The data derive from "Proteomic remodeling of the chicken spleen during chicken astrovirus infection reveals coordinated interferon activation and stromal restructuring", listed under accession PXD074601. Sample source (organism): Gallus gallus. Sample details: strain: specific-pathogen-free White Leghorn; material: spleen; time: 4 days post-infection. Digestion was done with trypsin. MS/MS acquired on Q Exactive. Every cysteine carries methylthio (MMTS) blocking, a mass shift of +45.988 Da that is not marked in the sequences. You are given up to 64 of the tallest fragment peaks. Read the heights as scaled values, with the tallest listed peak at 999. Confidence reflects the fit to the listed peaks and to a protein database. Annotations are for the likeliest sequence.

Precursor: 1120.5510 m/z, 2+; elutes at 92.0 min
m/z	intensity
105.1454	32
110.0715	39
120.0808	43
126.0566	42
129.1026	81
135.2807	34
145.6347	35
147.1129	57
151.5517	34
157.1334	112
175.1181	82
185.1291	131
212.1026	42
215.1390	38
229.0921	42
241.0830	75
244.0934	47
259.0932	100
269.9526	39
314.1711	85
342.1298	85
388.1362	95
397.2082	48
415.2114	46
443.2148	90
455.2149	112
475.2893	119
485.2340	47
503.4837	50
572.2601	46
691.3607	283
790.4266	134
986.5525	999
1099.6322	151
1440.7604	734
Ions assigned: 129.10 = y1-H2O+ | 147.11 = y1+ | 157.13 = a2+ | 185.13 = b2+ | 212.10 = int. NP | 215.14 = int. TI | 229.09 = int. GGN | 241.08 = int. EE-H2O | 244.09 = int. EN | 259.09 = int. EE | 314.17 = b3+ | 342.13 = int. PDE | 388.14 = int. EEE | 443.21 = b4+ | 455.21 = int. PDEI | 475.29 = y4+ | 572.26 = b5+ | 691.36 = y6+ | 790.43 = y7+ | 986.55 = y9+ | 1099.63 = y10+ | 1440.76 = y13+
Proposed peptides:
* AIEEEGGNPDEIPVVSENTIK (confidence 99%)
Calculated monoisotopic mass: 2239.0856 Da
Share of listed intensity explained: 87%
Protein's organism: Gallus gallus
Stretches of unproven order: A1-I2, G6-N8, P9-E11, P13-V14, S16-E17, N18-I20